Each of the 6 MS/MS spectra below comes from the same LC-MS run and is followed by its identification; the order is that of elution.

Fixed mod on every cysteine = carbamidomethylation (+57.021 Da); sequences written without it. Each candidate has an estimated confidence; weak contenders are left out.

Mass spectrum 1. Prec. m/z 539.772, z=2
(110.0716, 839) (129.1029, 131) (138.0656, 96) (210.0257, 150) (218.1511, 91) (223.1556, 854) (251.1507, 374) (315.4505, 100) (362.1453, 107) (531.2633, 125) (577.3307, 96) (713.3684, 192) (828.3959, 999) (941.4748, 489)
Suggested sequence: HIDNNVNPR (high, 90%)
Matched intensity: 83%
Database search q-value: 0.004
Precursor neutral mass: 1077.529 Da
Ion assignments:
  110.0716 H immonium
  223.1556 a2
  251.1507 b2
  531.2633 precursor-NH3++
  713.3684 y6
  828.3959 y7
  941.4748 y8

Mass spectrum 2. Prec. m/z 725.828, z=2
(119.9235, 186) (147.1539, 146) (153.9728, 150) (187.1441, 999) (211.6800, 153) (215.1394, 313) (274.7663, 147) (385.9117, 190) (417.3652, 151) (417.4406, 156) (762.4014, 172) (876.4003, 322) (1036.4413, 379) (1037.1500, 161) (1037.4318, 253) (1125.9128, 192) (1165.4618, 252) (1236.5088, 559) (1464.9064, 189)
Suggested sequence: TLAECDEQETVR (high, 90%)
Matched intensity: 56%
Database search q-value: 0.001
Precursor neutral mass: 1449.641 Da
Ion assignments:
  187.1441 a2
  215.1394 b2
  876.4003 y7
  1036.4413 y8
  1165.4618 y9
  1236.5088 y10

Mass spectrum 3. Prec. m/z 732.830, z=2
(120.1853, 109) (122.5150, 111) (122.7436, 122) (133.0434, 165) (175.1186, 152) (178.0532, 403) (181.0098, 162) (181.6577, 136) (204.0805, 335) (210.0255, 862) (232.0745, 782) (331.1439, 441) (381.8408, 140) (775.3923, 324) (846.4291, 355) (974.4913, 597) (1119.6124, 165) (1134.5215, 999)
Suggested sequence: CAVCGAAASAELER (high, 90%)
Matched intensity: 65%
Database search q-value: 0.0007
Precursor neutral mass: 1463.645 Da
Ion assignments:
  133.0434 a1
  175.1186 y1
  204.0805 a2
  232.0745 b2
  331.1439 b3
  775.3923 y7
  846.4291 y8
  974.4913 y10
  1134.5215 y11

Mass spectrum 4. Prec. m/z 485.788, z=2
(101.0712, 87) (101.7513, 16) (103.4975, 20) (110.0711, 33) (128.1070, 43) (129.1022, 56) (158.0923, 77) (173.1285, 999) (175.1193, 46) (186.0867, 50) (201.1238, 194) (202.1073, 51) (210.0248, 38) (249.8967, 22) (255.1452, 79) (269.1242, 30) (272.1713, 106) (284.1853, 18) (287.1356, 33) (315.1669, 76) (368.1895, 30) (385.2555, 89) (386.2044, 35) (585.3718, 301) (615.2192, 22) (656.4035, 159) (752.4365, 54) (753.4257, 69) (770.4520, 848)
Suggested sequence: TVNATVLPR (very high, 99%)
Matched intensity: 89%
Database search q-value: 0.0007
Precursor neutral mass: 969.561 Da
Ion assignments:
  158.0923 y1-NH3
  173.1285 a2
  175.1193 y1
  186.0867 int(NA)
  201.1238 b2
  255.1452 y2-NH3
  269.1242 int(NAT-H2O)
  272.1713 y2
  284.1853 y5-H2O++
  287.1356 int(NAT)
  315.1669 b3
  368.1895 b4-H2O
  385.2555 y3
  386.2044 b4
  585.3718 y5
  656.4035 y6
  752.4365 y7-H2O
  753.4257 y7-NH3
  770.4520 y7

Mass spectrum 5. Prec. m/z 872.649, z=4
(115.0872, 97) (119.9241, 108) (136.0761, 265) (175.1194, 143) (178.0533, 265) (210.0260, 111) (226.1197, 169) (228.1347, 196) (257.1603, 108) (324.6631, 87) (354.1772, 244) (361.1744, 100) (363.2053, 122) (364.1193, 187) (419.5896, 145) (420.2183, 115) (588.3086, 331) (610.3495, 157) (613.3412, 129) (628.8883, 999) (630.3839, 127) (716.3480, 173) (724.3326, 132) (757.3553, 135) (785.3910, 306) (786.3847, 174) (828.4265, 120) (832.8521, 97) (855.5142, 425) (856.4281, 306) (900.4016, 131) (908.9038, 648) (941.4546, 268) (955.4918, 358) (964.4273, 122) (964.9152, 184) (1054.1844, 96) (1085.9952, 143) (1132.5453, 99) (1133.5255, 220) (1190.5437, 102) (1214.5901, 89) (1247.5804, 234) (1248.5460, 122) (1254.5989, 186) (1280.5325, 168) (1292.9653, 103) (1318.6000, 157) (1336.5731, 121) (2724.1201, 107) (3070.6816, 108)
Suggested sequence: RPSNNTSVVTM[+15.9949]DPQQPGDFADCISNQHTAQR (high, 90%)
Matched intensity: 31%
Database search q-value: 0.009
Precursor neutral mass: 3486.567 Da
Ion assignments:
  175.1194 y1
  354.1772 int(PQQ)
  364.1193 int(TM[+15.9949]D)
  757.3553 b7
  828.4265 a8
  856.4281 b8
  900.4016 y16-NH3++
  908.9038 y16++
  941.4546 y8
  955.4918 b9
  964.4273 y17-NH3++
  1214.5901 y10
  1254.5989 b12-CH4SO
  1318.6000 b12

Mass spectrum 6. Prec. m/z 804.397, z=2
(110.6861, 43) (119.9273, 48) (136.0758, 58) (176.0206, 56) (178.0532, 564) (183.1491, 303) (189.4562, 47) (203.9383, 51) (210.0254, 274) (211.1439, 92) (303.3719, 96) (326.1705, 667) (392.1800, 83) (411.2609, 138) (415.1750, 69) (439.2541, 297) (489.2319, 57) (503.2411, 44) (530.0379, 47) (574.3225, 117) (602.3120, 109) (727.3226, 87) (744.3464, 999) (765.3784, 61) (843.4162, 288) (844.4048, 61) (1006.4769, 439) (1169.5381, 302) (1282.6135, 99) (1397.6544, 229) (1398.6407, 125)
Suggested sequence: PIDLYYVPGSAPCR (very high, 99%)
Matched intensity: 75%
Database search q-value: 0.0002
Precursor neutral mass: 1606.779 Da
Ion assignments:
  136.0758 Y immonium
  183.1491 a2
  211.1439 b2
  326.1705 b3
  392.1800 int(DLY)
  411.2609 a4
  415.1750 y3-NH3
  439.2541 b4
  503.2411 y4
  574.3225 a5
  602.3120 b5
  727.3226 y7-NH3
  744.3464 y7
  765.3784 b6
  843.4162 y8
  1006.4769 y9
  1169.5381 y10
  1282.6135 y11
  1397.6544 y12

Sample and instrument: Proteins were cut into peptides with trypsin. Spectra were recorded on Q Exactive using HCD fragmentation.